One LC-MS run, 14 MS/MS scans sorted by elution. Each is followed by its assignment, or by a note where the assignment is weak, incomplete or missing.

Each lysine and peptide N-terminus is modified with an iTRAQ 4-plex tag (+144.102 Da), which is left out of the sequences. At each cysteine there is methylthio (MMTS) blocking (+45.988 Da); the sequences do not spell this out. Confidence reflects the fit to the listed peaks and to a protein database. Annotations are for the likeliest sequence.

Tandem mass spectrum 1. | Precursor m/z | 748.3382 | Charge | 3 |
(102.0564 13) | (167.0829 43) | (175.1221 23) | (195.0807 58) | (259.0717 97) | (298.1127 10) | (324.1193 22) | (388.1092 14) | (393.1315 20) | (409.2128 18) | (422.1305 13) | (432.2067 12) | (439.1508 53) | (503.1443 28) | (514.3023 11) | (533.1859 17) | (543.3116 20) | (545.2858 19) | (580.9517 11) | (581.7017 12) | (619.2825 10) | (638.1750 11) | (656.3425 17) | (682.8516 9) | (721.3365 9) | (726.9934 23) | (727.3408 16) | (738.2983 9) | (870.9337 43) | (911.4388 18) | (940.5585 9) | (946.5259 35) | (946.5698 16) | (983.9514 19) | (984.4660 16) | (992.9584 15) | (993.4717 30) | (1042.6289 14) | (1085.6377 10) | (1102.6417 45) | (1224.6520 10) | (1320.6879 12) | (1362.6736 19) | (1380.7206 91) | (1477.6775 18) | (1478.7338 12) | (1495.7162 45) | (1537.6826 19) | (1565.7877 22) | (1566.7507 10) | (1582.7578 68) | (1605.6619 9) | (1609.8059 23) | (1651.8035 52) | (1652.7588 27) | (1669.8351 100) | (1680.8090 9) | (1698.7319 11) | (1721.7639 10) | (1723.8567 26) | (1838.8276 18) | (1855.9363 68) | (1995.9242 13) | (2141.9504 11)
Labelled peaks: none
Assignment: unknown

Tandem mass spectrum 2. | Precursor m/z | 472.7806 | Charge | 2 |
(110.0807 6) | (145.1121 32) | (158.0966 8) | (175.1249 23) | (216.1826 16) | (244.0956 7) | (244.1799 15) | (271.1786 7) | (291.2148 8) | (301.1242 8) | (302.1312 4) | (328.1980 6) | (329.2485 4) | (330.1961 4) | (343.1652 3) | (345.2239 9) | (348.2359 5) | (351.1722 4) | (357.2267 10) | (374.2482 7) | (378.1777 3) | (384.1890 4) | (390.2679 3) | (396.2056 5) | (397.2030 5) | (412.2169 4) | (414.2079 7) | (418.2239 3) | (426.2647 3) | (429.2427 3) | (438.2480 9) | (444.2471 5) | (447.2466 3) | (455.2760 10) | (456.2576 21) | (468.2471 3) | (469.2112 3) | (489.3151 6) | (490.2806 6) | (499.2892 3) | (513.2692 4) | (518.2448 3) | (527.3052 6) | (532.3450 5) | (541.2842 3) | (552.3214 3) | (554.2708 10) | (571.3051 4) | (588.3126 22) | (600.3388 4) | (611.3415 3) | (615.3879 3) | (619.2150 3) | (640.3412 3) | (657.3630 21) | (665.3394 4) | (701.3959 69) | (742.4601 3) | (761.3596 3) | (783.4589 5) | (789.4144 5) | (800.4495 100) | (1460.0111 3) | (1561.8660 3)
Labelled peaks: 345.2239 = y3, 588.3126 = y5, 701.3959 = y6, 244.1799 = b1, 600.3388 = b4, 657.3630 = b5, 271.1786 = y2-NH3, 328.1980 = y3-NH3, 455.2760 = y4-H2O, 456.2576 = y4-NH3, 640.3412 = b5-NH3, 216.1826 = a1
Assignment: VLDQGLR
Posterior probability: 0.45

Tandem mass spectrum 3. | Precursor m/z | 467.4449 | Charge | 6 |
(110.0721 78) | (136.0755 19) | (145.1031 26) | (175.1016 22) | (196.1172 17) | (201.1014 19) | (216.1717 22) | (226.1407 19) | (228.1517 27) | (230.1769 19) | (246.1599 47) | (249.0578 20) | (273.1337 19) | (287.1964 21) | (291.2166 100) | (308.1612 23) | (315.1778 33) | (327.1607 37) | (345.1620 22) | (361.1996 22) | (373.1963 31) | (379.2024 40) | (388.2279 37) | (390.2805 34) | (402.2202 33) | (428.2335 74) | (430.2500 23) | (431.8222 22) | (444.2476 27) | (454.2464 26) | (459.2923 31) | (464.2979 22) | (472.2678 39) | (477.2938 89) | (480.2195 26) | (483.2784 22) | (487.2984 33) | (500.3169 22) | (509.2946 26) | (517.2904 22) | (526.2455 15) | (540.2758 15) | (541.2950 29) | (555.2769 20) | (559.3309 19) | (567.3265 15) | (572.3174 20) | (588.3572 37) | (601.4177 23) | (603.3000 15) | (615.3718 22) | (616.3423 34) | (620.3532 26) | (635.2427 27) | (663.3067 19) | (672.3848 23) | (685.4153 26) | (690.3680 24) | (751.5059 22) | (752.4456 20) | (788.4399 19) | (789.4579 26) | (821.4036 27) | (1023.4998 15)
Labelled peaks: none
Assignment: none found

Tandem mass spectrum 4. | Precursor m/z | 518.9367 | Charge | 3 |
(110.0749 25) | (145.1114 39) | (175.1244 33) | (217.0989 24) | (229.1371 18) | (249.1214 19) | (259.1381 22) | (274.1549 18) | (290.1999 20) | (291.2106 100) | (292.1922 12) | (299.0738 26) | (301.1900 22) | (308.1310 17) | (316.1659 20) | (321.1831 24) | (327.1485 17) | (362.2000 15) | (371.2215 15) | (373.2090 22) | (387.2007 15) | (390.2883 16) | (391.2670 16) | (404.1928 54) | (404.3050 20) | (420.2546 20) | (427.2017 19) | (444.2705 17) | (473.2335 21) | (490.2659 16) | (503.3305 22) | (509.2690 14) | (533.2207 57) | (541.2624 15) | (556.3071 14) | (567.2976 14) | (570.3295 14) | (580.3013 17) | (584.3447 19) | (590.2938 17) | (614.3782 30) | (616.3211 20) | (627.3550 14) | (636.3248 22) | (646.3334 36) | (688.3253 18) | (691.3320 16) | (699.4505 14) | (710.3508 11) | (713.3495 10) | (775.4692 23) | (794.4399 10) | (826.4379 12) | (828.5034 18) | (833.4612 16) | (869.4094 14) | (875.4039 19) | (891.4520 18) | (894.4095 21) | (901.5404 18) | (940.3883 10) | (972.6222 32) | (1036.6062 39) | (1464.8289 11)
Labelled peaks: none
Assignment: unassigned

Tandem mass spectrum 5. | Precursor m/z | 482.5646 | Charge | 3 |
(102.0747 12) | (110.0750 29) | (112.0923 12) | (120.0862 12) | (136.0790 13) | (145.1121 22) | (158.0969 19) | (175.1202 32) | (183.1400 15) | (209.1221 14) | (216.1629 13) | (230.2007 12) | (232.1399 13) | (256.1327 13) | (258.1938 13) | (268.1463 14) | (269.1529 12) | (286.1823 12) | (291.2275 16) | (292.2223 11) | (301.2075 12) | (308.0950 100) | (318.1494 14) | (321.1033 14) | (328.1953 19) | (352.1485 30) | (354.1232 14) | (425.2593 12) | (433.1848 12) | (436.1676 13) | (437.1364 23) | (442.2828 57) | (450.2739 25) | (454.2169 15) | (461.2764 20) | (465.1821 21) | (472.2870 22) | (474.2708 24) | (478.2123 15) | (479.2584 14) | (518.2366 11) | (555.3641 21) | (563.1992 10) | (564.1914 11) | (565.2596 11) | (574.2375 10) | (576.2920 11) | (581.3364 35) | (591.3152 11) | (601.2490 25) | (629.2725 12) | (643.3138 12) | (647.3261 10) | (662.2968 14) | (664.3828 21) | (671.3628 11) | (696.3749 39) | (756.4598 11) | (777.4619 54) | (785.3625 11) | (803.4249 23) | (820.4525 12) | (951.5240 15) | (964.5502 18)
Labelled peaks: none
Assignment: not identified

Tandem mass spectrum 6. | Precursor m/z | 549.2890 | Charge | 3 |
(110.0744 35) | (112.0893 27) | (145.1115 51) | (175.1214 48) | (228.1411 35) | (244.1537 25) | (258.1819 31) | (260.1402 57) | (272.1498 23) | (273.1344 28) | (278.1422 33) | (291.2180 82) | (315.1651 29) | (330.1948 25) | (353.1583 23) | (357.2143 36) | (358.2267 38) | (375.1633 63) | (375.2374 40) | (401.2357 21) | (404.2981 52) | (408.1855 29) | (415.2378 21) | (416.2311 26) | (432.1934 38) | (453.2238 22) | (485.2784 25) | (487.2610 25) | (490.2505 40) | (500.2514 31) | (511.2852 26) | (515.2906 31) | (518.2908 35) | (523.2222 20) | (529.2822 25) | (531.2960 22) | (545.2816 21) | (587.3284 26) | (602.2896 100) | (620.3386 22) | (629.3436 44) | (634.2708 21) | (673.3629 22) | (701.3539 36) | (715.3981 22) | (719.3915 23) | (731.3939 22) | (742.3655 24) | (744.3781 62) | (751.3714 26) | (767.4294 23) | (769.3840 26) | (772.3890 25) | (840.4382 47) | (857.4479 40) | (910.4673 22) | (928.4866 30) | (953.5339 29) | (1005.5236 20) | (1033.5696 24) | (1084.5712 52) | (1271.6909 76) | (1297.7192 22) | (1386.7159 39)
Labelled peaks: none
Assignment: no reliable match

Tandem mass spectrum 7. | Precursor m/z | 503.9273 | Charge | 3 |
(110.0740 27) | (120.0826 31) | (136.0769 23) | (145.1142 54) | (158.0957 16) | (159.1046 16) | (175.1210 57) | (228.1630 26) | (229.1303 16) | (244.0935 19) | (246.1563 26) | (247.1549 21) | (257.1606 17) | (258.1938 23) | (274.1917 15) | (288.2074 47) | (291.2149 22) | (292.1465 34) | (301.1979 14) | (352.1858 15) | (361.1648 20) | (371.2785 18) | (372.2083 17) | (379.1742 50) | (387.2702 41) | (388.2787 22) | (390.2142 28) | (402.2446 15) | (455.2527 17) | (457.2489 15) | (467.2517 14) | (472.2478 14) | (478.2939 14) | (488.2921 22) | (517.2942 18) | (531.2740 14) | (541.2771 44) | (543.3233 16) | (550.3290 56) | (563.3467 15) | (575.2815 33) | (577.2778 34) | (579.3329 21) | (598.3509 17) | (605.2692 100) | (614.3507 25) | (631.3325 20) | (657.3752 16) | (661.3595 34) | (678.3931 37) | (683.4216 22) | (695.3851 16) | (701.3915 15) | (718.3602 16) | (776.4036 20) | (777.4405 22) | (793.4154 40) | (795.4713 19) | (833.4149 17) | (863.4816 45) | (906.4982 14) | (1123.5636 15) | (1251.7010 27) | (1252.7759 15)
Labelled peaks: none
Assignment: unknown

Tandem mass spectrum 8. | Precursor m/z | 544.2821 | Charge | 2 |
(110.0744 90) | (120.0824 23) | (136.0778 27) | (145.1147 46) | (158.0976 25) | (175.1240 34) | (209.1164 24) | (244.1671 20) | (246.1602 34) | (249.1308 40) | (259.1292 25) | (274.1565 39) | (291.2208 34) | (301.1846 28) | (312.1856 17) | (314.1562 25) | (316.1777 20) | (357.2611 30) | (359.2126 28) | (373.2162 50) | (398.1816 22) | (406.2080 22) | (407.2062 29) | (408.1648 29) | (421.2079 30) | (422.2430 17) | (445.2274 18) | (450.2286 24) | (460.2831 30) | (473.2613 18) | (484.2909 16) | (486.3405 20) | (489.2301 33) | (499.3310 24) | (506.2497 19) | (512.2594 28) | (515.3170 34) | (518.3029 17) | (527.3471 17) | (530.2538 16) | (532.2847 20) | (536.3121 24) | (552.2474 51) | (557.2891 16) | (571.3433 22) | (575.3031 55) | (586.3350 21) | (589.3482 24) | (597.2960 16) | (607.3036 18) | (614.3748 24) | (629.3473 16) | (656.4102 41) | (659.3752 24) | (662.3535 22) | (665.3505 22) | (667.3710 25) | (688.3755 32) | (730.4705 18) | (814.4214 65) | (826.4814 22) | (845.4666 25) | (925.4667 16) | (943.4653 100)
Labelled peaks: 536.3121 = y4, 667.3710 = y5, 814.4214 = y6, 274.1565 = b1, 665.3505 = b4, 406.2080 = y3-NH3, 518.3029 = y4-H2O, 246.1602 = a1, 120.0824 = Imm-F
Assignment: EFMLFTR
Posterior probability: 0.60

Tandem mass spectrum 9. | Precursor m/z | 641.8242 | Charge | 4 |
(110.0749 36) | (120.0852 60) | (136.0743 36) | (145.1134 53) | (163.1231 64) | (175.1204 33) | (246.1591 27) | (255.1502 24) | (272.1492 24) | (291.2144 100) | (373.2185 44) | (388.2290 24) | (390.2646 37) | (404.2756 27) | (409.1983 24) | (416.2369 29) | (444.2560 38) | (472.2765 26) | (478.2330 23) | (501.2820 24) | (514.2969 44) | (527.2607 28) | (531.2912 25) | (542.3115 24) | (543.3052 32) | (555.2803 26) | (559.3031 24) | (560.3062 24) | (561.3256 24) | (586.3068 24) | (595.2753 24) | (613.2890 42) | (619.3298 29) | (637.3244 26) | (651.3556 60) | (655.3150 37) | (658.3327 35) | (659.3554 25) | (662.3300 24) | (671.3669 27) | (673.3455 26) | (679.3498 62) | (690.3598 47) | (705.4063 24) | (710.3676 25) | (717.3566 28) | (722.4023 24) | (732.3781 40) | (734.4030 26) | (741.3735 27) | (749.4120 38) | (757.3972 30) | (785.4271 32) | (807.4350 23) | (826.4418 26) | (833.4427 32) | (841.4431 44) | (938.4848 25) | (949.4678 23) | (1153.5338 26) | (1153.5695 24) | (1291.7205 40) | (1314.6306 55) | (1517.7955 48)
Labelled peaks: none
Assignment: unknown

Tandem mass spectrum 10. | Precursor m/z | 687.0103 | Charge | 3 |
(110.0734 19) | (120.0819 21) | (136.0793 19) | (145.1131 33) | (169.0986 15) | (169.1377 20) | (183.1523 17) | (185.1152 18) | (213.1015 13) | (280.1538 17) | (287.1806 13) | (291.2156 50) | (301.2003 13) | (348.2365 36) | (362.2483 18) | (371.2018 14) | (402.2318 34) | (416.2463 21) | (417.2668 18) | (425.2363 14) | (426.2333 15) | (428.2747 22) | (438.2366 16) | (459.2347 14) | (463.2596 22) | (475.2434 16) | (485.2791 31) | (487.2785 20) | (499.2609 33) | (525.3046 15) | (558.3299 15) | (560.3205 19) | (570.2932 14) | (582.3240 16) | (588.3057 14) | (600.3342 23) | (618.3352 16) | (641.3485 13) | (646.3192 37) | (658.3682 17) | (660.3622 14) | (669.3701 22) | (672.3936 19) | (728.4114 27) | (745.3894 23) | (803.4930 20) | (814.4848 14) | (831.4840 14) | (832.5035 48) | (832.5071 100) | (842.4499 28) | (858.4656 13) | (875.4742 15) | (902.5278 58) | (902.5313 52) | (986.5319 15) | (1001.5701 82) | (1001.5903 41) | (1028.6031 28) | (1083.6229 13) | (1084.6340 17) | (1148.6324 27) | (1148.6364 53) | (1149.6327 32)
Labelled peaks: none
Assignment: none found

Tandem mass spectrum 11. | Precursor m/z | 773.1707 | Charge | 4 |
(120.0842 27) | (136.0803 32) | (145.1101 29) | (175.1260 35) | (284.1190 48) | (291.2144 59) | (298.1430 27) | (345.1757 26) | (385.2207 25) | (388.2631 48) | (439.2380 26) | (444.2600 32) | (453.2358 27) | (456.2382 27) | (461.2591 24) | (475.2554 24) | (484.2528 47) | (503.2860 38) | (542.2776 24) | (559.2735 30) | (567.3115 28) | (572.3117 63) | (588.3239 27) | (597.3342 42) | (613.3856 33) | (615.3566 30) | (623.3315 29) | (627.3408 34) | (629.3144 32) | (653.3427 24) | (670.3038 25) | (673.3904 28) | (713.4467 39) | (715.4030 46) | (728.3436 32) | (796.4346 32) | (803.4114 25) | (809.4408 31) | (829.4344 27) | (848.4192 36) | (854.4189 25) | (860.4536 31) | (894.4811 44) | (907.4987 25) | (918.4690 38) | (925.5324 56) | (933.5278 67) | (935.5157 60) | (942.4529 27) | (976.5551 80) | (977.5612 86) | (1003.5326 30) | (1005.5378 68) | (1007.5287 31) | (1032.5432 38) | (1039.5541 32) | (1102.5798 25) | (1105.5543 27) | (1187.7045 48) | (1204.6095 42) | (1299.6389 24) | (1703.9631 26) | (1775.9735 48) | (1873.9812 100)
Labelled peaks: 475.2554 = y7²⁺, 1873.9812 = y15, 860.4536 = b7, 345.1757 = b2-H2O, 145.1101 = intact tag
Assignment: MSIGLDVGSVLNIQQNPMVLINRDYR
Posterior probability: 0.35

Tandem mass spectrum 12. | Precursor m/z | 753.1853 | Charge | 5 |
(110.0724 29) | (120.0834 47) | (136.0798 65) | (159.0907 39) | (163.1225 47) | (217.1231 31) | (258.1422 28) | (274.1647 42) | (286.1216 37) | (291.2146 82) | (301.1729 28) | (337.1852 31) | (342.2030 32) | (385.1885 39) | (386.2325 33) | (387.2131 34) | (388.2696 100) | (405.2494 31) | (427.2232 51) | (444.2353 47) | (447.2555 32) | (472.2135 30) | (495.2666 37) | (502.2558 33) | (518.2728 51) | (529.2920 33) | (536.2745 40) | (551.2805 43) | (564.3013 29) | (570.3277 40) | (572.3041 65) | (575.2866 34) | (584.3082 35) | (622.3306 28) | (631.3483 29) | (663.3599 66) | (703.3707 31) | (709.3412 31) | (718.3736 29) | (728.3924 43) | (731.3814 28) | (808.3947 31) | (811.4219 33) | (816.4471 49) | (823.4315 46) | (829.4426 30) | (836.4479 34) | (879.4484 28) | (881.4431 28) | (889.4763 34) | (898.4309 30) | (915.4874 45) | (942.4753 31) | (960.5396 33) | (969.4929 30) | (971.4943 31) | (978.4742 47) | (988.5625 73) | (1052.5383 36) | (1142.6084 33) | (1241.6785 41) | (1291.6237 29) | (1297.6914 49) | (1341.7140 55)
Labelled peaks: 291.2146 = y1, 811.4219 = y5, 942.4753 = y6, 572.3041 = b7²⁺, 1142.6084 = b17²⁺, 110.0724 = Imm-H, 120.0834 = Imm-F
Assignment: DPNEKRDHMVLLEFVTAAGITHGMDELYK
Posterior probability: 0.60

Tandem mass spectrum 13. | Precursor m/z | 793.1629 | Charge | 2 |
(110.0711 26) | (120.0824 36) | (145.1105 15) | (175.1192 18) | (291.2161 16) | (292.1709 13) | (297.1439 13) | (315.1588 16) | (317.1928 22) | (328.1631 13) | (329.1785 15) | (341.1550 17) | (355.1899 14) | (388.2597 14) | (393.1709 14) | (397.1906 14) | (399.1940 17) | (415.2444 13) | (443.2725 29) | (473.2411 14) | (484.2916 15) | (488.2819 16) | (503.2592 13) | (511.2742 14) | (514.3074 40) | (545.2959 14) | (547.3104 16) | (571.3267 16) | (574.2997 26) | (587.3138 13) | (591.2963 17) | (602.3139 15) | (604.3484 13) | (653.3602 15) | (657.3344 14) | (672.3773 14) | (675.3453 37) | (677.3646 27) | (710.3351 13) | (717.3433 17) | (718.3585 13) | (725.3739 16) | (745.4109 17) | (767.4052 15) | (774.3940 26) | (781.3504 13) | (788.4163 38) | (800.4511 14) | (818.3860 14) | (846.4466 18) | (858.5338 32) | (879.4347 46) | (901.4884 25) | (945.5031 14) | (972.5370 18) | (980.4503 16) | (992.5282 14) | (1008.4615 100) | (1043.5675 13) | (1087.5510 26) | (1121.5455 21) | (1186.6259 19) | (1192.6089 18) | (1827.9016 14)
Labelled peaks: none
Assignment: not identified

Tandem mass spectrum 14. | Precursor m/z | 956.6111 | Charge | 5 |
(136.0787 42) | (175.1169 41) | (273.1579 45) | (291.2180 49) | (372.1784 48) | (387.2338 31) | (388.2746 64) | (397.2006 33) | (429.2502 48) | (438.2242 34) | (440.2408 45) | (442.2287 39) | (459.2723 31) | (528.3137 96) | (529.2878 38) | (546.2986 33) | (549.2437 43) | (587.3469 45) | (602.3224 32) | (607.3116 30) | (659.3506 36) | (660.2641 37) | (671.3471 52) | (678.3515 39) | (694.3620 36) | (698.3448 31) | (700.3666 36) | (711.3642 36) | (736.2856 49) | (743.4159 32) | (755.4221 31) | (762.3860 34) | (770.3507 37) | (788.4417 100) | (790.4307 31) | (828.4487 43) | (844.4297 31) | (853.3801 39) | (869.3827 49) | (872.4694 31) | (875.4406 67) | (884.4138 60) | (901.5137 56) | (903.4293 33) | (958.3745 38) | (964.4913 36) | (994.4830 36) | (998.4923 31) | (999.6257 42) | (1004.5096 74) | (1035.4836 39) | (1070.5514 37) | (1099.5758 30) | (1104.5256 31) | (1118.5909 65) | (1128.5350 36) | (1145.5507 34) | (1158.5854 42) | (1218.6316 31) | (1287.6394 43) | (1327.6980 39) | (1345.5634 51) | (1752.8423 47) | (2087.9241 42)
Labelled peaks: none
Assignment: no confident match

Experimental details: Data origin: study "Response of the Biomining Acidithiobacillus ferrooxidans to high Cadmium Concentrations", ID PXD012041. The sample material stems from Acidithiobacillus ferrooxidans ATCC 53993. Sample details: strain: ATCC 53993; material: cells; itraq mix: control (114), adapted to 100 mM CdSO4 (115), 60 min shock in 75 mM CdSO4 (116). Digested with trypsin. The mass spectrometer was TripleTOF 5600.